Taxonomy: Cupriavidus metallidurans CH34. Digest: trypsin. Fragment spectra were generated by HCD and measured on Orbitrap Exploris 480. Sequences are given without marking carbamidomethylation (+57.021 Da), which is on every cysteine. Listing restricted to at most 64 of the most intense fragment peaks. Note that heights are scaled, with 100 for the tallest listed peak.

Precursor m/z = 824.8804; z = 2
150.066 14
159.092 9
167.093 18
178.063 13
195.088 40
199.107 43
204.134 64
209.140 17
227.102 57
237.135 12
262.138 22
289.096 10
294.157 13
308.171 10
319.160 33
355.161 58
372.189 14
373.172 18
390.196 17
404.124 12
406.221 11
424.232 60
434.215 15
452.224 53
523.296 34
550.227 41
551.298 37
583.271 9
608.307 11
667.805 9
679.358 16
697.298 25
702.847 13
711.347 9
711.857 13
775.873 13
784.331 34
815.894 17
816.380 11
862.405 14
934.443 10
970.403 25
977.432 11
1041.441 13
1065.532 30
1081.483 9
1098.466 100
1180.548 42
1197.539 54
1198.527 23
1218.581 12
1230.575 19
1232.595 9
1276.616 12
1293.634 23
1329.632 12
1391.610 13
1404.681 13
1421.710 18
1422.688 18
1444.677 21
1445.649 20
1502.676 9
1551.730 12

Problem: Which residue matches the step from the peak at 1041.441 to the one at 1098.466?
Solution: That is a gap of 57.025, so it matches glycine (G) (residue mass 57.021).

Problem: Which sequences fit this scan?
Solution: GSIGHVGAWSFCQDK
Reliability: 99%
Alternative assignments: none close

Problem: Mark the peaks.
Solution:
1098.466	y9
424.232	a5
1197.539	y10
452.224	b5
550.227	y4
551.298	b6
784.331	y6
523.296	a6
697.298	y5
970.403	y7
262.138	y2
373.172	y3-NH3
390.196	y3
679.358	b8
434.215	b5-H2O
372.189	y3-H2O
1041.441	y8
294.157	int. GHV
1391.610	y12
404.124	int. CQD
816.380	precursor-NH3^2
608.307	b7
934.443	b10-H2O
308.171	int. IGH
159.092	Imm-W
667.805	y11^2
1502.676	b14

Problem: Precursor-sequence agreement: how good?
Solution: Calculated m/z: 824.8805; error: -0.1 ppm.

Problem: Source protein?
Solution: Aminotransferase (DegT/DnrJ/EryC1/StrS-family) (Rmet_2724, Q1LJS9), residues 171 to 185.